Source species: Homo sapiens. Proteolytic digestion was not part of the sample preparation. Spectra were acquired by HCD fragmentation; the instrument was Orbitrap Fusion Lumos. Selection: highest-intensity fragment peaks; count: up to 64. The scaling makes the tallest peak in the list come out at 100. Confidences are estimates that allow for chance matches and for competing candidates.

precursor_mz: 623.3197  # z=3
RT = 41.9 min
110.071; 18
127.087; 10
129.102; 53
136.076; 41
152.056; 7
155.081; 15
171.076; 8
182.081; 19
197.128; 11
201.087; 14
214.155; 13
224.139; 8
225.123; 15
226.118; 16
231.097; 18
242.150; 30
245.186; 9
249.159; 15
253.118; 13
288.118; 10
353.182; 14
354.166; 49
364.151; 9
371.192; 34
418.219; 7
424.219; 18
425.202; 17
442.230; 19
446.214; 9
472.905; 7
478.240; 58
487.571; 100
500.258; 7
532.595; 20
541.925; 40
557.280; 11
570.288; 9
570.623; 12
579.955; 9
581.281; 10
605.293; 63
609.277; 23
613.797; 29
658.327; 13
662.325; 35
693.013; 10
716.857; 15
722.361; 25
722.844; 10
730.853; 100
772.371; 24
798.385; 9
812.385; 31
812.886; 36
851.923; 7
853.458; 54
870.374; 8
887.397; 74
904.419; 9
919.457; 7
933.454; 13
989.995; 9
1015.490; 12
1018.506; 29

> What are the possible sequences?
GGARASGTNDKPGGPHYIL, probability 0.99

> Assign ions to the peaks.
110.071,imm. H
136.076,imm. Y
245.186,y2
446.214,int(PGGPH)
500.258,b6
557.280,b7
609.277,int(PGGPHY)
613.797,b14^2+
658.327,b8
662.325,b15^2+
730.853,b16^2+
772.371,b9
812.385,b17^2+
812.886,b17^2+ isotope
853.458,y8
870.374,b10-NH3
887.397,b10
1015.490,b11

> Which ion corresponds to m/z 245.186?
m/z: 245.186 | Ion: y2 | Description: the last 2 residues (IL), charge 1+

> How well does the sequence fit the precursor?
m/z calculated: 623.3185. Resulting error: +1.9 ppm.